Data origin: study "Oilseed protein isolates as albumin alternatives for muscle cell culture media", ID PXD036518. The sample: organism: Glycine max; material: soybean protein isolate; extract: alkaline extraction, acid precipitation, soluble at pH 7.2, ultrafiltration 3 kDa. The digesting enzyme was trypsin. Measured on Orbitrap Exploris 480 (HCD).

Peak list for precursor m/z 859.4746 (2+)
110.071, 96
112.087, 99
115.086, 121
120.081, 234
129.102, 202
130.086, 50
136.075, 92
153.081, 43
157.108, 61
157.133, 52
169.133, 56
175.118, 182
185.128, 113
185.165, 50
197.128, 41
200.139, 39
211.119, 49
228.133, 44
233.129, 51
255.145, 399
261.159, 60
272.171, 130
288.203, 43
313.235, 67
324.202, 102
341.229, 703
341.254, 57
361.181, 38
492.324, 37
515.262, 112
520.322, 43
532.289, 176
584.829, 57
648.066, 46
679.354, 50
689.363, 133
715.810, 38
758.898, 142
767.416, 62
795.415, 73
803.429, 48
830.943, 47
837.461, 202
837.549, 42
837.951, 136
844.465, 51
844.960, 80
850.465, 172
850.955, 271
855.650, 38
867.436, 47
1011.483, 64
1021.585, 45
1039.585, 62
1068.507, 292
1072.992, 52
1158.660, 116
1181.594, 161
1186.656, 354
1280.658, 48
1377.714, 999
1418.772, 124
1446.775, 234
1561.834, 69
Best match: LARPVLGGSSTFPYPR
Confidence: confident
Formula: C79H124N22O21
Monoisotopic mass: 1716.9311 Da
Backbone bonds with an ion: 11 of 15
Peak identities:
112.09  imm. R-NH3
120.08  imm. F
136.08  imm. Y
157.11  y1-H2O
157.13  a2
169.13  int. PV-CO
175.12  y1
185.13  b2
197.13  int. PV
228.13  int. LGG
255.15  y2-NH3
272.17  y2
313.24  a3
324.20  b3-NH3
341.23  b3
515.26  y4-NH3
520.32  b5-NH3
532.29  y4
584.83  b12-H2O²⁺
679.35  y5
689.36  y13²⁺
758.90  y14-NH3²⁺
767.42  y14²⁺
850.47  prec-H2O²⁺
850.96  prec-NH3²⁺
867.44  y7
1011.48  y9
1021.59  b11-H2O
1039.59  b11
1068.51  y10
1158.66  a12
1181.59  y11
1186.66  b12
1280.66  y12
1377.71  y13
1418.77  a14
1446.78  b14